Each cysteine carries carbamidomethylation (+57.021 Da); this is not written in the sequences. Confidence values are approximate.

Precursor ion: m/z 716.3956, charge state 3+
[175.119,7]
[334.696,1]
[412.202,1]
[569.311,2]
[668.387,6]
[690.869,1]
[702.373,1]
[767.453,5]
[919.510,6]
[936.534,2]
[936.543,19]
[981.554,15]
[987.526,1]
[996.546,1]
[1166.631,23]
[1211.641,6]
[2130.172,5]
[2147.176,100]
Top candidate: RLQGNVVVDTEPFFLTRR
Estimated probability: 90%
Next best: nothing close
Modified residues: none; Elemental formula: C96H155N29O27; Matched intensity: 95%; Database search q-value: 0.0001; Protein match: Putative creatinase (pepQ, A0A060HJK0); Location: 110-127; Taxon: Nitrososphaera viennensis; Stretches of unproven order: R1-N5, V8-D9, T10-E11, P12-R17
Ions assigned: y1 (175.12); b6(2+) (334.70); b5 (569.31); b6 (668.39); y11(2+) (690.87); b7 (767.45); y7-17 (919.51); y7 (936.54); b9 (981.55); y17-17(2+) (987.53); y9 (1166.63); b11 (1211.64); parent (2147.18)

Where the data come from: The sample was taken from Nitrososphaera viennensis EN76. Conditions of this sample: strain: EN76; material: cells; treatment: copper limitation (TETA chelator); time: 13 days; extract: TRIzol protein extract. Proteins were subjected to digestion with trypsin. The experiment used Q Exactive Plus as its mass spectrometer. The software merged each recognised isotope cluster into one peak at charge 1.